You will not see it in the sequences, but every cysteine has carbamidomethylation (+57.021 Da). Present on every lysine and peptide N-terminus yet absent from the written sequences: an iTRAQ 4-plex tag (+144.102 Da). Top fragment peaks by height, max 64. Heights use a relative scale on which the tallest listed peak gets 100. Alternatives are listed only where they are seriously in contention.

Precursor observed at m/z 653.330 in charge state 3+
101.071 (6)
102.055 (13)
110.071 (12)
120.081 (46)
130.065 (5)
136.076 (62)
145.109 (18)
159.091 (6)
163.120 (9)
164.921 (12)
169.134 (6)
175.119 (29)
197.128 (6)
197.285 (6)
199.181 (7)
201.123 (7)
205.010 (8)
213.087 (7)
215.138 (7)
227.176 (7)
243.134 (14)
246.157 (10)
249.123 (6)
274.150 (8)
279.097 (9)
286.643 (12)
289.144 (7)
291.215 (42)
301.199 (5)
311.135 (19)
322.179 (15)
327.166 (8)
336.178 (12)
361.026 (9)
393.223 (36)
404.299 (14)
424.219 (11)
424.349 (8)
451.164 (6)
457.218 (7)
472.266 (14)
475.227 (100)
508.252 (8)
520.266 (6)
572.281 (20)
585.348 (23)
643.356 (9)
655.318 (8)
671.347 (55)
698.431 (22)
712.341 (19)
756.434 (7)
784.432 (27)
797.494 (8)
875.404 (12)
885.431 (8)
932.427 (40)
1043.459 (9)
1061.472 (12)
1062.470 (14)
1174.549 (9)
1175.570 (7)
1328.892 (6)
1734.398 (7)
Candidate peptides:
1. ESNPVLLEGYGFDFAR - 0.99
Mods: only the fixed ones | Molecular formula: C87[13C]3H132N21[15N]O27 | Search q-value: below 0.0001 | From protein: Predicted gene, 30083 (Gm30083, A0A2I3BPJ2) | Protein positions: 264-279 | Taxon: Mus musculus | Observed mass: 1956.968 Da | Stretches of unproven order: S2-N3
Fragment assignments: 175.119: y1+, 246.157: y2+, 393.223: y3+, 508.252: y4+, 655.318: y5+, 712.341: y6+, 875.404: y7+, 932.427: y8+, 1061.472: y9+, 1174.549: y10+, 274.150: b1+, 475.227: b3+, 572.281: b4+, 671.347: b5+, 784.432: b6+, 1043.459: y9-H2O+, 457.218: b3-H2O+, 643.356: a5+, 756.434: a6+, 169.134: PV-CO internal, 197.128: PV internal, 199.181: LL-CO internal, 215.138: LE-CO internal, 227.176: LL internal, 243.134: LE internal, 102.055: immonium E, 120.081: immonium F, 136.076: immonium Y, 145.109: tag ion, 1062.470: y9+ iso1

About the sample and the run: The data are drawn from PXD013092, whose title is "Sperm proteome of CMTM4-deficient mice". Sample source (organism): Mus musculus. Sample conditions: material: sperm; itraq mix: Cmtm4 knockout and wild type. Enzyme used for proteolysis: trypsin. Data acquired on Q Exactive.